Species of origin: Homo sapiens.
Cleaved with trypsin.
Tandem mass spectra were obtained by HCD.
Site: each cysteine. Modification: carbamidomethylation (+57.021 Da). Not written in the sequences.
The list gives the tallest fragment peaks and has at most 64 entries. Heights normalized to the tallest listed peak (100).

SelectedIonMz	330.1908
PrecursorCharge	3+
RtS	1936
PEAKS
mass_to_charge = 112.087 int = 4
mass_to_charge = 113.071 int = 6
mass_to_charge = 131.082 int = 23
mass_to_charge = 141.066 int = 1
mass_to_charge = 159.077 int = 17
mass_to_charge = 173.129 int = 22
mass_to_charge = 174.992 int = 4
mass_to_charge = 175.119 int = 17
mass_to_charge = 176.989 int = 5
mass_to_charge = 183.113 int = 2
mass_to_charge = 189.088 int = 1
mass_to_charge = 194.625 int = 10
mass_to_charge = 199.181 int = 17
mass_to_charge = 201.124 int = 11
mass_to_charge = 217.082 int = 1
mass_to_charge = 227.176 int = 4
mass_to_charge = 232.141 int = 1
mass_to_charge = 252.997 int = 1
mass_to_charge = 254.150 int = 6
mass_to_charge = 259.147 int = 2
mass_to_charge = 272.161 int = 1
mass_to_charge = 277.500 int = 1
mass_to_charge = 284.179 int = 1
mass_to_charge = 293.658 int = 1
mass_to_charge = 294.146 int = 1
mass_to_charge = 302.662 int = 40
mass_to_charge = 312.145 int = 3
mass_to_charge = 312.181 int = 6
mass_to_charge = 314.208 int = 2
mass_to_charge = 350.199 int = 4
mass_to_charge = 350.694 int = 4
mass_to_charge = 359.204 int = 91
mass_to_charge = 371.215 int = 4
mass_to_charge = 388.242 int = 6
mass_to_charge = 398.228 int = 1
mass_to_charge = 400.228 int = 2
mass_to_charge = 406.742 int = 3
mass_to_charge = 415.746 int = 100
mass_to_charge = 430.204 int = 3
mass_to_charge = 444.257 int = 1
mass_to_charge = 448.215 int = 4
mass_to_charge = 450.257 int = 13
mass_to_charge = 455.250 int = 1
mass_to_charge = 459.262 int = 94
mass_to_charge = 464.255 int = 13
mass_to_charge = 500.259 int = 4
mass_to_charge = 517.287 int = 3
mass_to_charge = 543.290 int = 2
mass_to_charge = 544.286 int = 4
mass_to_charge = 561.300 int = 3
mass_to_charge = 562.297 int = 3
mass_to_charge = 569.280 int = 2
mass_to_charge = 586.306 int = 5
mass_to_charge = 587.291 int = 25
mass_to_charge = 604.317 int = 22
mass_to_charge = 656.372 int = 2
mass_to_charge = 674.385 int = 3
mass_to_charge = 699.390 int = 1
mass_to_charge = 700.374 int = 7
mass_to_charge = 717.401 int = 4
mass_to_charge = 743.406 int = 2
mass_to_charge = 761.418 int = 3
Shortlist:
- ASLISEGRR (prob. 99%)
Taxon: Homo sapiens; Residues the ladder does not order: G7-R8
Explained peaks: imm. R-NH3 at 112.087 | a2 at 131.082 | b2-H2O at 141.066 | b2 at 159.077 | int SL-CO at 173.129 | y1 at 175.119 | int SL-H2O at 183.113 | int SE-CO at 189.088 | y3 2+ at 194.625 | int LI-CO at 199.181 | int SL at 201.124 | int SE at 217.082 | int LI at 227.176 | b3-H2O at 254.150 | y4 2+ at 259.147 | b3 at 272.161 | y7 3+ at 277.500 | y5-H2O 2+ at 293.658 | y5-NH3 2+ at 294.146 | y5 2+ at 302.662 | int SLI at 314.208 | y6-H2O 2+ at 350.199 | y6-NH3 2+ at 350.694 | y6 2+ at 359.204 | y3-NH3 at 371.215 | y3 at 388.242 | y7-H2O 2+ at 406.742 | y7 2+ at 415.746 | int SEGR at 430.204 | y8-H2O 2+ at 450.257 | y8 2+ at 459.262 | y4-NH3 at 500.259 | y4 at 517.287 | y5-H2O at 586.306 | y5-NH3 at 587.291 | y5 at 604.317 | y6-H2O at 699.390 | y6-NH3 at 700.374 | y6 at 717.401